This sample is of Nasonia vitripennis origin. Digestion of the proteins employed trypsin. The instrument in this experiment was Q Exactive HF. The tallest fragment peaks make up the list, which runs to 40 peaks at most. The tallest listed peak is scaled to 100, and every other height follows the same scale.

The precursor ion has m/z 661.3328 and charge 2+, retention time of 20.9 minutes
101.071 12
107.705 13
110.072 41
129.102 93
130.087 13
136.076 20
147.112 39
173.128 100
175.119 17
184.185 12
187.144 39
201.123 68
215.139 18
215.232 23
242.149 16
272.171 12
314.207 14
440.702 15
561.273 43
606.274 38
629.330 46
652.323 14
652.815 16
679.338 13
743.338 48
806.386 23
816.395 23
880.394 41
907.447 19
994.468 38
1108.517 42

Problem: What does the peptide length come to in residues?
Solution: Number of residues: 11.

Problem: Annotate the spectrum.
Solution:
m/z 147.112: y1 +K
m/z 743.338: y6
m/z 880.394: y7 +H
m/z 440.702: y7^2
m/z 561.273: y9^2 +LQ
m/z 201.123: b2 +SI
m/z 314.207: b3 +L
m/z 129.102: y1-H2O
m/z 130.087: y1-NH3
m/z 679.338: y6-CH4SO
m/z 816.395: y7-CH4SO
m/z 994.468: b9-H2O
m/z 173.128: a2
m/z 629.330: precursor-CH4SO^2
m/z 652.323: precursor-H2O^2
m/z 652.815: precursor-NH3^2
m/z 242.149: internal LQ
m/z 101.071: immonium Q
m/z 110.072: immonium H
m/z 136.076: immonium Y

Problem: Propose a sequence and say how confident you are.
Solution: SILQHGQM[+15.9949]TYK (99%)